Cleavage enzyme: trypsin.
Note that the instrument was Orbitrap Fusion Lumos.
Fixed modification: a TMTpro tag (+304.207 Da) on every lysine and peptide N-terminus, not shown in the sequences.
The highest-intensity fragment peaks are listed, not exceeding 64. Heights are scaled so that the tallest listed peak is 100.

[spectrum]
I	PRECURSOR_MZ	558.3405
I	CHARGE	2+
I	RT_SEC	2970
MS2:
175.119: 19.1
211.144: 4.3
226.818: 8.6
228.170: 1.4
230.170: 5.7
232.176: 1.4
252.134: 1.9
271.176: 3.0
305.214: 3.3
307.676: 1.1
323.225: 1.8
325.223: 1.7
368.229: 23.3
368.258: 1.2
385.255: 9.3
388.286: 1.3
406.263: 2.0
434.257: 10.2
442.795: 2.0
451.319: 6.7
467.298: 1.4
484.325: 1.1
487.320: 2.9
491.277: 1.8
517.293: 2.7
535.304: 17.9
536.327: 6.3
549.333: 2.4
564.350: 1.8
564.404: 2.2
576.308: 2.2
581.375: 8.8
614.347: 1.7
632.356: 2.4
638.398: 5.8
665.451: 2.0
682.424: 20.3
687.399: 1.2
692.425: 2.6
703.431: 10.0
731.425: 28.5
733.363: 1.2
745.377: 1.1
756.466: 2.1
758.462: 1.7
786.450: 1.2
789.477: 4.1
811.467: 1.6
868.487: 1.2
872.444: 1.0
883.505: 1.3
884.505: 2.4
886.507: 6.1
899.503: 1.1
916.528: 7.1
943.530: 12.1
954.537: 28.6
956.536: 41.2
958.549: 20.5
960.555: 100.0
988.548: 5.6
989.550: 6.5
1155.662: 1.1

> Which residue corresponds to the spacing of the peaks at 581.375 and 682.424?
Here the gap is 101.049, a match for threonine (T) with its residue mass of 101.048.

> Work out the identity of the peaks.
- y1+ +R, 175.12
- y3+ +PL, 385.26
- y4+ +V, 484.33
- y5+ +P, 581.38
- y6+ +T, 682.42
- b1+ +E, 434.26
- b2+ +T, 535.30
- b3+ +P, 632.36
- b4+ +V, 731.43
- y2-NH3+, 271.18
- y3-NH3+, 368.23
- y4-NH3+, 467.30
- y5-NH3+, 564.35
- b2-H2O+, 517.29
- b3-H2O+, 614.35
- a1+, 406.26
- a4+, 703.43
- precursor-H2O++, 549.33
- whole tag, 305.21

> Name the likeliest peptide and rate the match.
ETPVPLR
Probability correct: 99%

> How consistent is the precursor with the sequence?
Expected m/z 558.3408; deviation -0.6 ppm.

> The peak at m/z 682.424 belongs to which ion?
m/z 682.424 = y6+; the last 6 residues (TPVPLR), charge 1+.

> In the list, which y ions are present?
y1, y3, y4, y5 and y6.